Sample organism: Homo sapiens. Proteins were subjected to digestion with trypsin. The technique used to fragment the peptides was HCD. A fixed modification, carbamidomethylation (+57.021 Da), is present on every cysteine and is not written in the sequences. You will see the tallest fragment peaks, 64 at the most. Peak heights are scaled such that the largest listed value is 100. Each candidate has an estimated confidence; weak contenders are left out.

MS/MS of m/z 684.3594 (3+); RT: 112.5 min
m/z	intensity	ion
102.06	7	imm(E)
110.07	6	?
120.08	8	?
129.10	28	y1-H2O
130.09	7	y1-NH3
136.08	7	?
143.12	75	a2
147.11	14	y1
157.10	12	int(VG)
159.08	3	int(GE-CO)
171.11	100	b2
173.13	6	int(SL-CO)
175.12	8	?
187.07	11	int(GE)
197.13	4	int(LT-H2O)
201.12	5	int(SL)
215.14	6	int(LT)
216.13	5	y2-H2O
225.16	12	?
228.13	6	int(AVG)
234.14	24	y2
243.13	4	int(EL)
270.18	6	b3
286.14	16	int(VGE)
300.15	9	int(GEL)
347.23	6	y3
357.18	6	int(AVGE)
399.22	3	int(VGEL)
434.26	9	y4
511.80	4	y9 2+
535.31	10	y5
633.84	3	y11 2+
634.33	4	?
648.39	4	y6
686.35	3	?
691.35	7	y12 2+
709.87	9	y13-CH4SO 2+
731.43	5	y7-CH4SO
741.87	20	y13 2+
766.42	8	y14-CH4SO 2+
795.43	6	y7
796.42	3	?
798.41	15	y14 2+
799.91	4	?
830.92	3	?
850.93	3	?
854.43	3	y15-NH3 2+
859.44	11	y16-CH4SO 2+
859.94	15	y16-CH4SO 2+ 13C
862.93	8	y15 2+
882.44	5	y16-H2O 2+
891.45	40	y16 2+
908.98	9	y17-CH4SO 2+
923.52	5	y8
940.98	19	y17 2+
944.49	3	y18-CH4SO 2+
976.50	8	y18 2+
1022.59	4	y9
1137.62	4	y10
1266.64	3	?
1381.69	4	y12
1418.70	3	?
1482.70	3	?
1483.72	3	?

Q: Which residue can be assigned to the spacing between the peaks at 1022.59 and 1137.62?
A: A residue mass of 115.03, that of aspartate (D), matches the observed gap of 115.03.

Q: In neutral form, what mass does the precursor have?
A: (m/z − 1.00728) × 3 = 2050.056 Da.

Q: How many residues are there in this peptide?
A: A total of 19 residues.

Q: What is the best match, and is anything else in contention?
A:
1. VAVGELTDEDVKM[+15.9949]ITSLSK, probability 99%

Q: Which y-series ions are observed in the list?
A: y1, y2, y3, y4, y5, y6, y7, y8, y9, y10, y11, y12, y13, y14, y15, y16, y17 and y18.

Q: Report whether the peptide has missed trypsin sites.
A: 1, C-terminal to K12.

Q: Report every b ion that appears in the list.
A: b2 and b3.